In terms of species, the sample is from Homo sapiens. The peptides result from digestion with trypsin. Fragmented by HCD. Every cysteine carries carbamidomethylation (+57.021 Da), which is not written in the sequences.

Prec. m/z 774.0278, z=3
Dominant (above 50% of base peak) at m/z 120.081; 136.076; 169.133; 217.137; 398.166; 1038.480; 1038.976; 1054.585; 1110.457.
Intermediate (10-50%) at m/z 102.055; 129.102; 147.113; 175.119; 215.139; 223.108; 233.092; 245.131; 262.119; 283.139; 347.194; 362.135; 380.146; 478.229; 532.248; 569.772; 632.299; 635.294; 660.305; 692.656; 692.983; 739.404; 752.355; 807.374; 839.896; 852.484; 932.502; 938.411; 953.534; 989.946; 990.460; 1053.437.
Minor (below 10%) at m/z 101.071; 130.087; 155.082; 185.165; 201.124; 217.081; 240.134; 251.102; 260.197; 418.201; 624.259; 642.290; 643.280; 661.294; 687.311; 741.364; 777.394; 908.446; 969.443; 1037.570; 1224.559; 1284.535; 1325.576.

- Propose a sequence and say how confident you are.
  LMPGQDPEKTIGDMFQNQDR, probability 99%

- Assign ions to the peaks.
  int. PGQD 398.166; a(2) 217.137; y(18)++ iso1 1038.976; imm F 120.081; y(18)++ 1038.480; y(9) 1110.457; y(14)++ 839.896; y(5) 660.305; y(6) 807.374; y(1) 175.119; y(18)+++ 692.656; y(7) 938.411; int. PGQ 283.139; y(4) 532.248; b(2) 245.131; y(17)++ 989.946; y(8) 1053.437; imm E 102.055; imm Q 101.071; b(6) 642.290; int. PGQDPE 624.259; y(3) 418.201; y(5)-NH3 643.280